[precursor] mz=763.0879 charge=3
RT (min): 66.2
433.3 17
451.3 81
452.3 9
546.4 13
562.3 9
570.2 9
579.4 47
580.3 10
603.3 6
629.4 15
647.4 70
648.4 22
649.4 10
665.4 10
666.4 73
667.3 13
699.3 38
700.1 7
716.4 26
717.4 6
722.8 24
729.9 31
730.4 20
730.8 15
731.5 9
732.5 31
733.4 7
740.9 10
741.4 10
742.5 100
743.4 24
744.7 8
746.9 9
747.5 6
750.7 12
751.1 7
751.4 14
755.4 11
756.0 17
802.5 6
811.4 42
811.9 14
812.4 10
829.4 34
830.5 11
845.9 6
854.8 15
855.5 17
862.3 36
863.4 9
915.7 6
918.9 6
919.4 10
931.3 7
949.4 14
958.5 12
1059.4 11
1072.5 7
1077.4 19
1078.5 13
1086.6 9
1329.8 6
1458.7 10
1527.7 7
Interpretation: (+304.21)-QITIPSQEQEYSQK(+304.21) - 0.99
PTMs: a TMTpro tag on the N-terminus and a TMTpro tag on K14; Bond coverage: 11 of 13; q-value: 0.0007; Measured neutral mass: 2286.242 Da; Stretches of unproven order: P5-Q7
Assigned peaks:
* 451.3 = y1
* 579.4 = y2
* 666.4 = y3
* 829.4 = y4
* 958.5 = y5
* 1086.6 = y6
* 1527.7 = y10
* 433.3 = b1
* 546.4 = b2
* 647.4 = b3
* 1072.5 = b7
* 1329.8 = b9
* 665.4 = b9^2
* 1458.7 = b10
* 729.9 = b10^2
* 811.4 = b11^2
* 854.8 = b12^2
* 562.3 = y2-NH3
* 755.4 = y10-H2O^2
* 629.4 = b3-H2O
* 742.5 = b4-H2O
* 802.5 = b11-H2O^2
* 845.9 = b12-H2O^2
* 732.5 = a4
* 452.3 = y1 iso1
* 580.3 = y2 iso1
* 667.3 = y3 iso1
* 743.4 = b4-H2O iso1
* 830.5 = y4 iso1

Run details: Organism of origin: Macaca mulatta. The sample: run type: fraction series; material: seminal fluid; mixed conditions: pre-THC, moderate THC, heavy THC and post-discontinuation samples plus pooled reference. Enzyme: trypsin. The mass spectrometer used for acquisition was Orbitrap Fusion. Fragment m/z values are accurate only to about 0.5.